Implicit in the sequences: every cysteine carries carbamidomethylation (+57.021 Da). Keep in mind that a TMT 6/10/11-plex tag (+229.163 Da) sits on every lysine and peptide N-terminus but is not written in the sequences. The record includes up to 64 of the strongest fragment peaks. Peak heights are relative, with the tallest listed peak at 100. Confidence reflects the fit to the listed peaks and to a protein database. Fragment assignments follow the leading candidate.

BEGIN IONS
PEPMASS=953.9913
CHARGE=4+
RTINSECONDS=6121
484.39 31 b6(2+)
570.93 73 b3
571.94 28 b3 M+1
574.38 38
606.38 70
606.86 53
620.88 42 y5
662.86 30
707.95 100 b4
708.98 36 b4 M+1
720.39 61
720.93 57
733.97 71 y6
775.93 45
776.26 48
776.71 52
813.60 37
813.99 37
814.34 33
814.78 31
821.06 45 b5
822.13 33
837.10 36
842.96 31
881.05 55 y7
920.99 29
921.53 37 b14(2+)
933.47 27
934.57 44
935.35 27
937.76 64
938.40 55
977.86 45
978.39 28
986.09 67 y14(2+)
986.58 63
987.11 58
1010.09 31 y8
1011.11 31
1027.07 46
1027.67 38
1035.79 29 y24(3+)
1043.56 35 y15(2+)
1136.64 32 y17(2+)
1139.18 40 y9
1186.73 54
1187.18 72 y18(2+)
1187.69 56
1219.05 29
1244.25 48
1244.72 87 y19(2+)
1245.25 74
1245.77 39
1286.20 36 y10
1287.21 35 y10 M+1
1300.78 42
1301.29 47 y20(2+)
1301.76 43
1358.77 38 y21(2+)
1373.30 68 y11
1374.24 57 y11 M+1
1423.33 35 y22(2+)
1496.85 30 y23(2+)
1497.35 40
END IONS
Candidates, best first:
1. VIEHIM[+15.9949]EDLDTNADKQLSFEEFIMLMAR [0.99]
Modified residues: oxidation on M6
Calculated monoisotopic mass: 3811.9241 Da
Source protein: Protein S100-A9 (S100A9, P06702)
Measured neutral mass: 3811.936 Da

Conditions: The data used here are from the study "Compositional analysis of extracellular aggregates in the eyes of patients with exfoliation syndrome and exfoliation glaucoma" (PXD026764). The sample originates from Homo sapiens. Sample conditions: material: lens capsule; fraction: 29% acetonitrile elution step. Digestion protease: trypsin. The instrument was Orbitrap Fusion, and the fragmentation method was CID. The fragment scans are low resolution (about ±0.5 m/z).